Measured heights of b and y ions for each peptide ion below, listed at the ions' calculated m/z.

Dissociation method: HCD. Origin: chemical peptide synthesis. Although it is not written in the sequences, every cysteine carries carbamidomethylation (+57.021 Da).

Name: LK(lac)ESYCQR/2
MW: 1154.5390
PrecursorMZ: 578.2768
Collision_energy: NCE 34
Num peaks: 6
175.1190 30 y1
303.1775 17 y2
314.2074 100 b2
443.2500 23 b3
530.2820 3 b4
693.3454 1 b5

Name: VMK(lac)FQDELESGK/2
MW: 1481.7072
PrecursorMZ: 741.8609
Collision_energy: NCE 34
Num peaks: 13
147.1128 26 y1
204.1343 9 y2
231.1162 13 b2
291.1663 35 y3
420.2089 17 y4
431.2323 43 b3
533.2930 17 y5
626.8064 9 y10^2
662.3356 19 y6
777.3625 32 y7
905.4211 33 y8
1052.4895 100 y9
1252.6056 49 y10

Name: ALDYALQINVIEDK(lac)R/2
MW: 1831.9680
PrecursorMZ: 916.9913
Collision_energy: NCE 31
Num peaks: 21
175.1190 100 y1
185.1284 23 b2
300.1554 34 b3
375.2350 50 y2
463.2187 14 b4
490.2620 21 y3
534.2559 27 b5
593.8250 20 y9^2
619.3046 13 y4
732.3887 4 y5
824.9307 6 y13^2
831.4570 17 y6
881.4727 16 y14^2
888.4825 20 b8
945.5000 41 y7
1002.5255 17 b9
1058.5841 38 y8
1186.6426 25 y9
1214.6780 6 b11
1299.7267 22 y10
1533.8271 12 y12

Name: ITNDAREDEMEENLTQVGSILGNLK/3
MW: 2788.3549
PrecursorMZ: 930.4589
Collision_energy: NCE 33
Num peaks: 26
147.1128 26 y1
215.1390 27 b2
260.1969 12 y2
329.1819 32 b3
374.2398 9 y3
431.2613 36 y4
444.2089 7 b4
544.3453 30 y5
588.2535 6 b10^2
652.7748 8 b11^2
671.3471 8 b6
717.2961 15 b12^2
744.4614 16 y7
774.3176 15 b13^2
801.4828 100 y8
830.8596 17 b14^2
900.5513 45 y9
915.4166 14 b8
1028.6099 19 y10
1044.4592 21 b9
1129.6576 47 y11
1175.4998 22 b10
1304.5424 21 b11
1433.5850 16 b12
1547.6278 14 b13
1660.7119 8 b14

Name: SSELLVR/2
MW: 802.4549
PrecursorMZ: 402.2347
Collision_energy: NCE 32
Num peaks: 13
175.0713 56 b2
175.1190 88 y1
250.6814 1 y4^2
274.1874 32 y2
304.1139 20 b3
358.7187 2 y6^2
387.2714 73 y3
417.1980 9 b4
500.3555 100 y4
530.2820 2 b5
629.3505 3 b6
629.3981 96 y5
716.4301 22 y6

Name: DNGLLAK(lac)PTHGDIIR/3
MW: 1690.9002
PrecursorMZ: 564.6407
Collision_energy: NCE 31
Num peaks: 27
175.1190 16 y1
230.0771 45 b2
287.0986 64 b3
288.2030 3 y2
355.7008 13 y6^2
400.1827 14 b4
401.2871 11 y3
406.2247 4 y7^2
454.7511 47 y8^2
491.7638 1 b9^2
513.2667 1 b5
516.3140 2 y4
554.8091 49 y9^2
560.2933 1 b10^2
573.3355 16 y5
584.3038 2 b6
590.3276 34 y10^2
646.8697 43 y11^2
703.4117 7 y12^2
710.3944 12 y6
731.9225 8 y13^2
788.9439 1 y14^2
811.4421 7 y7
908.4948 100 y8
1108.6110 5 y9
1179.6481 3 y10
1292.7321 1 y11

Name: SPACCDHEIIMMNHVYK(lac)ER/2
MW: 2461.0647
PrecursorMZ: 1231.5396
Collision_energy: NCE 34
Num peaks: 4
175.1190 100 y1
185.0921 39 b2
256.1292 39 b3
1886.8888 41 y14

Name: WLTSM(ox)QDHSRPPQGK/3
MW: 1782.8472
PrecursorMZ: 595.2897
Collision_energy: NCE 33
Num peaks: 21
147.1128 3 y1
204.1343 6 y2
300.1707 15 b2
385.2194 2 y7^2
401.2183 3 b3
429.2456 4 y4
453.7488 11 y8^2
511.2623 2 y9^2
526.2984 37 y5
575.2916 9 y10^2
648.8093 13 y11^2
682.3995 10 y6
692.3253 30 y12^2
726.8381 3 b12^2
742.8492 100 y13^2
769.4315 19 y7
799.3912 51 y14^2
819.3781 2 b14^2
906.4904 27 y8
1021.5174 12 y9
1149.5759 7 y10

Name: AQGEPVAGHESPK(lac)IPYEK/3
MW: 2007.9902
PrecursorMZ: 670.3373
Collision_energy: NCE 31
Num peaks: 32
147.1128 13 y1
200.1030 74 b2
257.1244 25 b3
268.6394 1 y4^2
276.1554 14 y2
325.1814 6 y5^2
386.1670 7 b4
439.2187 9 y3
473.7658 4 y7^2
483.2198 3 b5
517.2819 2 y8^2
536.2715 100 y4
582.2882 1 b6
649.3555 14 y5
650.3326 11 y10^2
678.8433 4 y11^2
710.3468 5 b8
714.3619 7 y12^2
763.8961 5 y13^2
812.4225 47 y14^2
847.4057 1 b9
876.9438 1 y15^2
905.4545 37 y16^2
946.5244 12 y7
1033.5564 10 y8
1162.5990 6 y9
1299.6580 2 y10
1356.6794 7 y11
1360.6492 1 b13
1427.7166 2 y12
1526.7849 1 y13
1623.8376 1 y14

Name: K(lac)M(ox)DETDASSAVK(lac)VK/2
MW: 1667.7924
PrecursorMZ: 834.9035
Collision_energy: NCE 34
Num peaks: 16
147.1128 57 y1
246.1812 36 y2
348.1588 58 b2
446.2973 100 y3
463.1857 48 b3
545.3657 39 y4
592.2283 21 b4
616.4028 20 y5
703.4349 21 y6
790.4669 38 y7
808.3029 12 b6
861.5040 31 y8
976.5309 37 y9
1077.5786 28 y10
1206.6212 19 y11
1321.6482 68 y12

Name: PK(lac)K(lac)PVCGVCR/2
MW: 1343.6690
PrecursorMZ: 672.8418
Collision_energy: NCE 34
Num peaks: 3
175.1190 50 y1
298.1761 100 b2
498.2922 81 b3